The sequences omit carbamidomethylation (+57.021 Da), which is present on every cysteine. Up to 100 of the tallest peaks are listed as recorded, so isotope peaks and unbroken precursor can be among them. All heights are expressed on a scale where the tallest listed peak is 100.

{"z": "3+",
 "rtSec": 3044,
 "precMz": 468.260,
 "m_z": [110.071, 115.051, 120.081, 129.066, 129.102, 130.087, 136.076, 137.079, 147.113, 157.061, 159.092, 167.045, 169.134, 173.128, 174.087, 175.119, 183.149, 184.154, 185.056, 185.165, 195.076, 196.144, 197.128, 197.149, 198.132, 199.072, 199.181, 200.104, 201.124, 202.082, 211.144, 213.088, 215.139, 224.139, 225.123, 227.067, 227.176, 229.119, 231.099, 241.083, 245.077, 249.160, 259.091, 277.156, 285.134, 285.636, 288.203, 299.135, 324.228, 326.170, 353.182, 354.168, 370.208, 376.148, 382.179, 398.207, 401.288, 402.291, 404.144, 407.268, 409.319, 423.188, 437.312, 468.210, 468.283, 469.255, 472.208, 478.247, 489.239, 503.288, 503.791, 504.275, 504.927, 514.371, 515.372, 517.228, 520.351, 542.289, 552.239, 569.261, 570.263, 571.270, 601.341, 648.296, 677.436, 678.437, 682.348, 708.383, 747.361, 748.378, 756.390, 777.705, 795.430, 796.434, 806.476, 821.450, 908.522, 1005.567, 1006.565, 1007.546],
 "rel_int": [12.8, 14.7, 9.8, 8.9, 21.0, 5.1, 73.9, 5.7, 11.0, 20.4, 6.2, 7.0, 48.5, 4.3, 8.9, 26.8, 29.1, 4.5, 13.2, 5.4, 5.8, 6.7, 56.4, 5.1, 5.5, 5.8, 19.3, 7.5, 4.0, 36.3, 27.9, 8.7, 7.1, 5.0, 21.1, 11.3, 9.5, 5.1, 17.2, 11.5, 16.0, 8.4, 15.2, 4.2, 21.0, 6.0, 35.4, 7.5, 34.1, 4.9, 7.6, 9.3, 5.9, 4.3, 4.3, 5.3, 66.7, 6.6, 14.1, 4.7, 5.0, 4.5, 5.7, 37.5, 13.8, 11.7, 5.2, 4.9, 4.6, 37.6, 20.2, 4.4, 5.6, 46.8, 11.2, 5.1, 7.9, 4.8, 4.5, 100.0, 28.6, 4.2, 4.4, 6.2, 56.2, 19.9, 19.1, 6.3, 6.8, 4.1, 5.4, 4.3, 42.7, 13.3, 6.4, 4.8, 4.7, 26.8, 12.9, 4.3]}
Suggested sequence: SNPVPILIPCHR 99%
Chemical formula: C62H103N19O16S; Bonds covered: 9 of 11; Order taken from the database: S1-N2, C10-H11
Peak labels:
- 110.07: immonium H
- 174.09: a2+
- 175.12: y1+
- 185.06: b2-NH3+
- 202.08: b2+
- 285.13: y4++
- 285.64: y4++ isotope
- 299.14: b3+
- 324.23: internal-PIL
- 370.21: a4+
- 398.21: b4+
- 407.27: internal-PVPI
- 437.31: internal-PILI
- 472.21: y3+
- 503.29: y8++
- 503.79: y8++ isotope
- 520.35: internal-PVPIL
- 552.24: y4-NH3+
- 569.26: y4+
- 570.26: y4+ isotope
- 571.27: y4+ 2nd isotope
- 601.34: y10++
- 682.35: y5+
- 795.43: y6+
- 796.43: y6+ isotope
- 908.52: y7+
- 1005.57: y8+
- 1006.57: y8+ isotope

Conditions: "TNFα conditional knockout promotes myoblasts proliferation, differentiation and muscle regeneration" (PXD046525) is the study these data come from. Sample from Mus musculus. Sample details: material: primary myoblasts; genotype: floxed control (Tnf flox); time: 2 days differentiation; extract: nuclear protein fraction. Protease for the digest: trypsin. Acquisition: HCD on Orbitrap Exploris 480.